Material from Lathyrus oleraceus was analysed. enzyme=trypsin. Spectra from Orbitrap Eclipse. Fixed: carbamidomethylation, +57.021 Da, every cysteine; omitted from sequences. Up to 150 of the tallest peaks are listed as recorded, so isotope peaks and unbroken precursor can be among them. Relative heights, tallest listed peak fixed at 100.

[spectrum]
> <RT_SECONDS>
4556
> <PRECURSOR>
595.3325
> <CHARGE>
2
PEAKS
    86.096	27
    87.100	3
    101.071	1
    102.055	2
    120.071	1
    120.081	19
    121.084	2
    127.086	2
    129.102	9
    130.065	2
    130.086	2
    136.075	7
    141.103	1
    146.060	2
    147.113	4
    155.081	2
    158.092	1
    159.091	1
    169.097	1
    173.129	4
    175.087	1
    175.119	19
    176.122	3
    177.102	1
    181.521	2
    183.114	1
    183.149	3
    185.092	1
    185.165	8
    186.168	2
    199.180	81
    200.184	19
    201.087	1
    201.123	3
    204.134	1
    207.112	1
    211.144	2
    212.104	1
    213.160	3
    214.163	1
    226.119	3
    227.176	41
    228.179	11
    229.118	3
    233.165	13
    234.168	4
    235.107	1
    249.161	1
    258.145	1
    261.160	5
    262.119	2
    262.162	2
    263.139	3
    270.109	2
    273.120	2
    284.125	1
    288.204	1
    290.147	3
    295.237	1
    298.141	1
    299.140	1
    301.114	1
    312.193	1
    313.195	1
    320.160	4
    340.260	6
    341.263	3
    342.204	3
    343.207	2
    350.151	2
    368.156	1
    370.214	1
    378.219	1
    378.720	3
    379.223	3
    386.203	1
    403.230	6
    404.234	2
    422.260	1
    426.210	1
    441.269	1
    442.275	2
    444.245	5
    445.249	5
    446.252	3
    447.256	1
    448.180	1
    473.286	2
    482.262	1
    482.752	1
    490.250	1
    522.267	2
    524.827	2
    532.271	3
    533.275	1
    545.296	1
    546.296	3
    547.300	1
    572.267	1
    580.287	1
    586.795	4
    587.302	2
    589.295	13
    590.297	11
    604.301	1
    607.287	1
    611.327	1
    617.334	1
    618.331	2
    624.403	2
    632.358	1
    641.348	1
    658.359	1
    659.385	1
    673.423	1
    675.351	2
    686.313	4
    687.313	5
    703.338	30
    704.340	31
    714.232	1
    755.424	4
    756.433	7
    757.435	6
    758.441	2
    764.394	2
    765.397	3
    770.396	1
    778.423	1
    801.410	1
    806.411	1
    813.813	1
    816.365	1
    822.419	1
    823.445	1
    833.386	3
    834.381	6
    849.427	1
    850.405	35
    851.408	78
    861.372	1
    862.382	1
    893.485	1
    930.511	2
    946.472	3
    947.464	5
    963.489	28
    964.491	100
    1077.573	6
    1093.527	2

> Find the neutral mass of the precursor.
The m/z less the proton mass (1.00728), all multiplied by 2, is 1188.650 Da.

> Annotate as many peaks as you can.
175.119,y1
290.147,y2
403.230,y3
532.271,y4
589.295,y5
703.338,y6
850.405,y7
963.489,y8
227.176,b2
340.260,b3
158.092,y1-NH3
273.120,y2-NH3
386.203,y3-NH3
572.267,y5-NH3
686.313,y6-NH3
833.386,y7-NH3
199.180,a2
201.123,int(LD-CO)
229.118,int(LD)
233.165,int(IF-CO)
261.160,int(IF)
262.119,int(FN)
301.114,int(NGE)
448.180,int(FNGE)
86.096,L/I immonium
102.055,E immonium
120.081,F immonium
87.100,L/I immonium isotope
121.084,F immonium isotope
176.122,y1 isotope
200.184,a2 isotope
228.179,b2 isotope
234.168,int(IF-CO) isotope
262.162,int(IF) isotope
341.263,b3 isotope
404.234,y3 isotope
533.275,y4 isotope

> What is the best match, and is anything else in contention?
LIIFNGELDR (0.99)
Probably mixed in: IVEVIAETTAPLTPAEK [z=3] - y1 147.113, b2 213.160, b3 342.204, b4 441.269, y4 444.245, y5 545.296